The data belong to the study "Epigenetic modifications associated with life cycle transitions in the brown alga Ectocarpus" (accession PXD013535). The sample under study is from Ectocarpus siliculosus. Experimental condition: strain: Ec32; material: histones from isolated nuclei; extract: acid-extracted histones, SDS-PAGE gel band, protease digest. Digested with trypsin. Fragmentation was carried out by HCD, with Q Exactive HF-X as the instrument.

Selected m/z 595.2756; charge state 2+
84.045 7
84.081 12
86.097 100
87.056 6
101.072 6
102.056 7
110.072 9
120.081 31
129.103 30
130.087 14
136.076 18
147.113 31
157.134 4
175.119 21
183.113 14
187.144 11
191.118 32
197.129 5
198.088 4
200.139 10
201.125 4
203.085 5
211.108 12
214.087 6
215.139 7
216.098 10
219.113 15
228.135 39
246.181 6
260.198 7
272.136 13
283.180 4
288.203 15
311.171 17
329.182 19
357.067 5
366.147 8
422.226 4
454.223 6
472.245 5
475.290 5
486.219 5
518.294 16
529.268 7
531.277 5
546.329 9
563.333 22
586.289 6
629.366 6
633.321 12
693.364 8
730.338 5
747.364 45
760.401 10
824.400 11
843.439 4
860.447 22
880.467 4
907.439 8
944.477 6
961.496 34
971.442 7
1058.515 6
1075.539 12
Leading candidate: AFM(ox)MM(ox)ASQIK (confidence 0.90); alternatively AFM(ox)M(ox)MASQIK (confidence 0.10)
The site of the modification is ambiguous.
Modifications: oxidation on M3 and oxidation on M5
Molecular formula: C50H84N12O15S3
Monoisotopic mass: 1188.5341 Da
Share of listed intensity explained: 47%
Bonds covered: 7 of 9
Source protein: Rab1B, RAB family GTPase (Rab1B, D7FNV2)
Measured neutral mass: 1188.537 Da
Stretches of unproven order: A1-F2, S7-Q8
Ion assignments for the first candidate: 147.113 y1 +K, 260.198 y2 +I, 475.290 y4 +SQ, 546.329 y5 +A, 693.364 y6 +M(ox), 824.400 y7 +M, 971.442 y8 +M(ox), 486.219 y8 2+, 219.113 b2 +AF, 366.147 b3 +M(ox), 129.103 y1-H2O, 130.087 y1-NH3, 629.366 y6-CH4SO, 760.401 y7-CH4SO, 907.439 y8-CH4SO, 454.223 y8-CH4SO 2+, 191.118 a2, 311.171 internal SQI-H2O, 329.182 internal SQI, 84.045 immonium Q-NH3, 84.081 immonium K-NH3, 86.097 immonium L/I, 101.072 immonium Q, 120.081 immonium F